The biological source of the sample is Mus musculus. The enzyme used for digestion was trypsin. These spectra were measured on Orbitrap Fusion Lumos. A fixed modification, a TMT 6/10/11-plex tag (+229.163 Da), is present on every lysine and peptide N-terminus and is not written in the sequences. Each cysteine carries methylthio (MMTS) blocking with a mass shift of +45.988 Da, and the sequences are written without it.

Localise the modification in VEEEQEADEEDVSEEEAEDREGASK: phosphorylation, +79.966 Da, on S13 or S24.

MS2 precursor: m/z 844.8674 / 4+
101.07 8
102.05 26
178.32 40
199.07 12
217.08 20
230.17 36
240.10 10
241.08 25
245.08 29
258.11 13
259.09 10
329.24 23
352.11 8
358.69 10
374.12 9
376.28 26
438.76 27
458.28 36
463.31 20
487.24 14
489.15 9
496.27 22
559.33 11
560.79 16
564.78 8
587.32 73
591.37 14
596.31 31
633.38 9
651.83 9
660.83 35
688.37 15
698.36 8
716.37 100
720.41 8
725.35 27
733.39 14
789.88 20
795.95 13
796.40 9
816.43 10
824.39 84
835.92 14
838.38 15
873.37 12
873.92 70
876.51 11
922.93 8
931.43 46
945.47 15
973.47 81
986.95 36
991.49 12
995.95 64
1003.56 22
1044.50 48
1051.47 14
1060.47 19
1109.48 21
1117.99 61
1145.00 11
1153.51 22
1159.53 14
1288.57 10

Compatible with y6^2 at 438.76, y10^2 at 660.83 and y11^2 at 725.35: S13. Not compatible: S24. It sits on S13: VEEEQEADEEDVS(+79.97)EEEAEDREGASK.

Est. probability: 99%
Matched peaks: 376.28 is y1; 463.31 is y2; 591.37 is y4; 720.41 is y5; 876.51 is y6; 438.76 is y6^2; 496.27 is y7^2; 560.79 is y8^2; 596.31 is y9^2; 660.83 is y10^2; 725.35 is y11^2; 789.88 is y12^2; 873.37 is y13^2; 329.24 is b1; 458.28 is b2; 587.32 is b3; 716.37 is b4; 973.47 is b6; 1044.50 is b7; 1159.53 is b8; 1288.57 is b9; 651.83 is y10-18^2; 824.39 is y13-98^2; 873.92 is y14-98^2; 931.43 is y15-98^2; 995.95 is y16-98^2; 1060.47 is y17-98^2; 1117.99 is y18-98^2; 1153.51 is y19-98^2; 698.36 is b4-18; 559.33 is a3; 688.37 is a4; 945.47 is a6; 217.08 is int(DE-28); 240.10 is int(EQ-18); 241.08 is int(EE-18); 245.08 is int(DE); 258.11 is int(EQ); 259.09 is int(EE); 374.12 is int(DEE); 489.15 is int(DEED); 101.07 is immonium Q; 102.05 is immonium E; 230.17 is tag ion